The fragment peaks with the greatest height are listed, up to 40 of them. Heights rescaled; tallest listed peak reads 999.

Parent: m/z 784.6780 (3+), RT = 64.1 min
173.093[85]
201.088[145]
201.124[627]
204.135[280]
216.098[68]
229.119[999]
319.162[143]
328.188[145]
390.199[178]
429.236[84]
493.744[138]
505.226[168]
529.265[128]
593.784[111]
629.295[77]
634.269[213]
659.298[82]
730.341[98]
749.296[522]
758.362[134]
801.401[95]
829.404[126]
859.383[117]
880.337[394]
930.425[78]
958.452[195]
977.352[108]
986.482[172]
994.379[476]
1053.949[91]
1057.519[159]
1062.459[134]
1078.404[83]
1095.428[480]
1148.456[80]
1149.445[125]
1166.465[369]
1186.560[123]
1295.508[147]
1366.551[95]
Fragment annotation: 204.135 y2 +GK; 319.162 y3 +D; 390.199 y4 +A; 505.226 y5 +D; 634.269 y6 +E; 749.296 y7 +D; 880.337 y8 +M; 994.379 y9 +N; 1095.428 y10 +T; 1166.465 y11 +A; 1295.508 y12 +E; 1366.551 y13 +A; 1062.459 y20(2+); 229.119 b2 +VE; 328.188 b3 +V; 429.236 b4 +T; 801.401 b7 +KDE; 986.482 b9 +GQ; 493.744 b9(2+); 1057.519 b10 +A; 529.265 b10(2+); 1186.560 b11 +E; 593.784 b11(2+); 977.352 y9-NH3; 1078.404 y10-NH3; 1148.456 y11-H2O; 1149.445 y11-NH3; 1053.949 y20-NH3(2+); 201.124 a2; 173.093 internal AT; 201.088 internal AE; 216.098 internal TN
Peptide candidates:
* VEVTKDEGQAEATNMDEDADGK | 99%
Molecular formula: C93H150N26O43S; Observed mass: 2351.012 Da

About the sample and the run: The sample is from Arabidopsis thaliana. Conditions of this sample: material: seedling nuclei; time: 10 days old; genotype: DEK3 T313A-GFP (phospho-null); treatment: GFP immunoprecipitation; extract: anti-GFP pull-down of cross-linked nuclear extract. Proteins were digested with trypsin. Tandem mass spectra were obtained on Q Exactive by means of HCD fragmentation.